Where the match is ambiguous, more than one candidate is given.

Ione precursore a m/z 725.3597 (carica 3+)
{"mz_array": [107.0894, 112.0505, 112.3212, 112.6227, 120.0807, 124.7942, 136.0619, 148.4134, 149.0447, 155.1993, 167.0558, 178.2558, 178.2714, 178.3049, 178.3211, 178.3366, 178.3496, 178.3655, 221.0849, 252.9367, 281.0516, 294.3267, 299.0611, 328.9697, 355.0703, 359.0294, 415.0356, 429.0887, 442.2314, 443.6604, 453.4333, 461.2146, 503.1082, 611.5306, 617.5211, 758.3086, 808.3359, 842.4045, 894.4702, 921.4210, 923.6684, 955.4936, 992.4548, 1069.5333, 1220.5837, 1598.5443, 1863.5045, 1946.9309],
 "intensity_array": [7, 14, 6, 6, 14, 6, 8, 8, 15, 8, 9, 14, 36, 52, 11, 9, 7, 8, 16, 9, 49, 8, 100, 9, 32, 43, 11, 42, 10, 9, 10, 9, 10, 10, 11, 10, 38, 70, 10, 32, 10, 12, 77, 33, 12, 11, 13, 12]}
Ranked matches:
#1 RQS(+79.97)LNELALNLFENFASK (very likely, 90%)
Elemental formula: C93H149N26O32P
Theoretical neutral mass: 2173.0569 Da
Precursor mass error: +0.2 ppm
Bond coverage: 6 of 17
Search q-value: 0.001
Source protein: Uncharacterized protein (A0A913XG99)
Protein positions: 2065-2082
Neutral mass: 2173.057 Da
Order taken from the database: R1-E6, F12-K18
Fragment annotation:
120.08  F immonium
461.21  b7 2+
808.34  b6
842.40  y7
921.42  b7
955.49  y8
992.45  b8
1069.53  y9

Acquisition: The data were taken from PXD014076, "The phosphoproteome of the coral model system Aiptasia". The sample was sourced from Exaiptasia diaphana. Enzyme used for proteolysis: trypsin. Fragments with a clear isotope pattern were recalculated as singly charged ions.